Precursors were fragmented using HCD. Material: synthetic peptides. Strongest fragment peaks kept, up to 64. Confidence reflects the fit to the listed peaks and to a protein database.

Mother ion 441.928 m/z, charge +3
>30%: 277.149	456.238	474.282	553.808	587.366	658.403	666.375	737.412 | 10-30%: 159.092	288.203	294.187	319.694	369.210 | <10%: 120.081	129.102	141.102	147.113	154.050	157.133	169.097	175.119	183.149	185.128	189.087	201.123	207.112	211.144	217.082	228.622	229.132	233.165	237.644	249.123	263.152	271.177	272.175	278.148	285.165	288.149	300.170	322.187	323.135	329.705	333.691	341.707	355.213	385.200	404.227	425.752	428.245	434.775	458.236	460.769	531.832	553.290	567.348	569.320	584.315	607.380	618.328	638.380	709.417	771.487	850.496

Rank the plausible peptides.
{"MRPAPIALWLR": "99%"}

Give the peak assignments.
277.149 is b5++, 474.282 is y3, 658.403 is y5, 456.238 is b4, 587.366 is y4, 737.412 is b7, 666.375 is b6, 369.210 is b7++, 288.203 is y2, 294.187 is y4++, 159.092 is imm(W), 638.380 is a6, 850.496 is b8, 771.487 is y6, 175.119 is y1, 157.133 is IA-CO internal, 333.691 is b6++, 709.417 is a7, 185.128 is IA internal, 553.290 is b5, 229.132 is y3-NH3++, 169.097 is PA internal, 425.752 is b8++, 228.622 is b4++, 300.170 is LW internal, 237.644 is y3++, 272.175 is LW-CO internal, 329.705 is y5++, 288.149 is b2, 183.149 is PI-CO internal, 141.102 is PA-CO internal, 385.200 is b3, 434.775 is y7++, 271.177 is y2-NH3, 428.245 is a4, 211.144 is PI internal

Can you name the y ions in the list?
y1, y2, y3, y4, y5, y6 and y7.